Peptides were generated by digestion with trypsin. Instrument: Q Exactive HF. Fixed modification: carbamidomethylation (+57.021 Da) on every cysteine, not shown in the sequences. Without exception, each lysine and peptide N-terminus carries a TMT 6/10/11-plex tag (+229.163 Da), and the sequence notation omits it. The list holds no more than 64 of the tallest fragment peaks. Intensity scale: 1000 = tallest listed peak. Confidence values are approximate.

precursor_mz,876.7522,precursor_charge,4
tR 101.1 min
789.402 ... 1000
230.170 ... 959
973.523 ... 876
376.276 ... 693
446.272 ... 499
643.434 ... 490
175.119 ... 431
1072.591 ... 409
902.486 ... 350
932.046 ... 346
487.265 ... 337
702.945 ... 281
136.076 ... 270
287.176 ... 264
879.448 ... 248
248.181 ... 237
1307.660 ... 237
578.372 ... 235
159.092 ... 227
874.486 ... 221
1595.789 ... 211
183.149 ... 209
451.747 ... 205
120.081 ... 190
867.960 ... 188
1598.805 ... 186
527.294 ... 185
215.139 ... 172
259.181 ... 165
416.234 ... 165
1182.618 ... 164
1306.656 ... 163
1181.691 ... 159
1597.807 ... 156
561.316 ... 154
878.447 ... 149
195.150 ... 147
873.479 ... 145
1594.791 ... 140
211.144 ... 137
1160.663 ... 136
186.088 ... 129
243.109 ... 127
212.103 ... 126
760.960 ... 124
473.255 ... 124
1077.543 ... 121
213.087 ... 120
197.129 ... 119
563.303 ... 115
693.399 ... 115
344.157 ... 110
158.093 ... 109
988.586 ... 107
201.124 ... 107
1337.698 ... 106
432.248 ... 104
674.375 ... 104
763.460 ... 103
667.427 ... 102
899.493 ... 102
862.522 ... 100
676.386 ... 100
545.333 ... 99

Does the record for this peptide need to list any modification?
No, nothing to report.

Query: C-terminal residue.
Lysine, i.e. K.

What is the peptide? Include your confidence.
{"AMLEDIAVLTGGQLITEDAGLKLDTTK": 0.99}

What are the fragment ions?
230.170 = tag ion | 243.109 = int. GGQ | 344.157 = int. TGGQ | 376.276 = y1 | 432.248 = b2 | 545.333 = b3 | 578.372 = y3 | 667.427 = y8^2 | 674.375 = b4 | 693.399 = y4 | 702.945 = y9^2 | 789.402 = b5 | 874.486 = a6 | 902.486 = b6 | 932.046 = y13^2 | 973.523 = b7 | 988.586 = y14^2 | 1072.591 = b8
Another precursor seems to contribute: GEFLSDAQLDALSR (2+, m/z 875.96): 175.119 = y1 | 416.234 = b2 | 446.272 = y4 | 563.303 = b3 | 676.386 = b4 | 873.479 = y8 | 878.447 = b6 | 1077.543 = b8